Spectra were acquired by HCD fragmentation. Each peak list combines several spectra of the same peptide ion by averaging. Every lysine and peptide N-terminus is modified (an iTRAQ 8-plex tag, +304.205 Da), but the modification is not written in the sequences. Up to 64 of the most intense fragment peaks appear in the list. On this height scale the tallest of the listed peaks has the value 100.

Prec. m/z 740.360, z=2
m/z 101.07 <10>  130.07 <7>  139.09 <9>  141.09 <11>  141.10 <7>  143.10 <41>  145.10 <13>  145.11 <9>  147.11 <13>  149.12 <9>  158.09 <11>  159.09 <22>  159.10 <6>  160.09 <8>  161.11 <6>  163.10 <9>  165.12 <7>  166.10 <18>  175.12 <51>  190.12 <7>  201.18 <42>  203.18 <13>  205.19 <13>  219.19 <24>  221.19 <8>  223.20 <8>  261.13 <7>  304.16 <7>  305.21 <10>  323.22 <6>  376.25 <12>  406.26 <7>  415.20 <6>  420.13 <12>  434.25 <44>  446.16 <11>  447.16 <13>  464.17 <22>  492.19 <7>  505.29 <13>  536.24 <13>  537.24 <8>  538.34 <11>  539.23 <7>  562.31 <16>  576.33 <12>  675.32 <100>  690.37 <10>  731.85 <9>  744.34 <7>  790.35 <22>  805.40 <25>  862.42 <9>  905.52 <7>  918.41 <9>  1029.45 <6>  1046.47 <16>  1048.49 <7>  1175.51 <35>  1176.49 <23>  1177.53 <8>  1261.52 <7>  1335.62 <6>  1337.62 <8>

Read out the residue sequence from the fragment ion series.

The precursor at m/z 740.360 with charge 2+ has a neutral mass of 1478.705 Da.

From a start of water plus a proton (19.018), the y ions read from the C-terminal end:
y1 175.12: +156.10 = R
y2 304.16: +129.04 = E
y ion 675.32: +371.16 = a gap, not read here
y ion 790.35: +115.03 = perhaps D
y ion 918.41: +128.06 = Q
y ion 1046.47: +128.06 = Q
From the last y ion up to MH+: 433.24 = E with the terminal +304.21

b series | from N-terminus | start H+ (1.007):
b1 434.25: +433.24 = E with the terminal +304.21
b2 562.31: +128.06 = Q
b3 690.37: +128.06 = Q
b4 805.40: +115.03 = perhaps D
b5 862.42: +57.02 = G
b6 1048.49: +186.07 = W
Gap from the last b ion to MH+ - H2O: 413.21 = a gap, not read here

b 1048.49 plus y 304.16 differs from the neutral mass plus two protons by 128.07 = Q

That gives EQQ[gap 115.03]GWQER; these steps do not settle the rest.

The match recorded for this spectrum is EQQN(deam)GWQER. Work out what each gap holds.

115.03: N(deam), 115.027 by calculation
Total: 1478.706 Da calculated, 1478.705 Da from the precursor.

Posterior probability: 99%
Fragment assignments:
ion	m/z
Q immonium	101.07
y1-NH3	158.09
W immonium	159.09
y1	175.12
y2	304.16
cleaved tag	305.21
a1	406.26
y3-NH3	415.20
b1	434.25
b2	562.31
y5	675.32
b3	690.37
precursor-NH3^2	731.85
y6	790.35
b4	805.40
b5	862.42
y7	918.41
y8-NH3	1029.45
y8	1046.47
b6	1048.49